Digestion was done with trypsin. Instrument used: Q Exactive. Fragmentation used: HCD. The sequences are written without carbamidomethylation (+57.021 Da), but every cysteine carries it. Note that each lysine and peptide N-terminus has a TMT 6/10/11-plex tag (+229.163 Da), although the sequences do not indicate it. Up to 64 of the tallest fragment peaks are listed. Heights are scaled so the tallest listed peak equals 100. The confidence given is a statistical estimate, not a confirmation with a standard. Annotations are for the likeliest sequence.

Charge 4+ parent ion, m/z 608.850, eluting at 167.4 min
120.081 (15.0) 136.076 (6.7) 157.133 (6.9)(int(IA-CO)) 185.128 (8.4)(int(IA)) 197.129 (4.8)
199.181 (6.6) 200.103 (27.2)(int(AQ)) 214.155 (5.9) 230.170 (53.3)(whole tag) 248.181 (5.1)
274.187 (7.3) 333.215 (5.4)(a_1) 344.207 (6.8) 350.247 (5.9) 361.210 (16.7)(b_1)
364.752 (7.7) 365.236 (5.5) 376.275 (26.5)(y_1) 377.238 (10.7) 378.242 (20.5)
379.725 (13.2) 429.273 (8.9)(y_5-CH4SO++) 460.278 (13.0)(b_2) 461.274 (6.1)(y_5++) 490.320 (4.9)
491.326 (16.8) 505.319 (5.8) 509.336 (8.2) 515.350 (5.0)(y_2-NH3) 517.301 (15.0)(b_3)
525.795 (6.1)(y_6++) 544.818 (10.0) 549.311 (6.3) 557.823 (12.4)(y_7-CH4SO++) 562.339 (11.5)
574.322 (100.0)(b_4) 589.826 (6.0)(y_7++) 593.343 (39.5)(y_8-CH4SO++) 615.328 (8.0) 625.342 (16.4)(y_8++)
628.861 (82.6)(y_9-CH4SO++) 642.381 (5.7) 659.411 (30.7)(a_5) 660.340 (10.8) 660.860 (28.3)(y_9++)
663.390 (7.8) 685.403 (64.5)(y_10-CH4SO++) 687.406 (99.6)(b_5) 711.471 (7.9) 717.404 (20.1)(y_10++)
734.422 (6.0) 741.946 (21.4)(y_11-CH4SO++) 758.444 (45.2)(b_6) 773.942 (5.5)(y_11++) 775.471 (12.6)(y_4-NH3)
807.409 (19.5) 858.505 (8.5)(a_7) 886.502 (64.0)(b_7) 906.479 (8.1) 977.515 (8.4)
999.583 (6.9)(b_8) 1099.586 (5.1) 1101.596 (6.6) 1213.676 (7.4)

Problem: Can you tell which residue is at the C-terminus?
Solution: Lysine [K].

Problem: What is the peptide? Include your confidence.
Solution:
1) MVGGIAQIIAAQEEM[Oxidation]LRK | 0.99

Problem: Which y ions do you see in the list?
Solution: y1, y5, y6, y7, y8, y9, y10 and y11.

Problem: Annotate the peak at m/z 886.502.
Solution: The m/z 886.502 peak is b_7, meaning the first 7 residues (MVGGIAQ), charge 1+.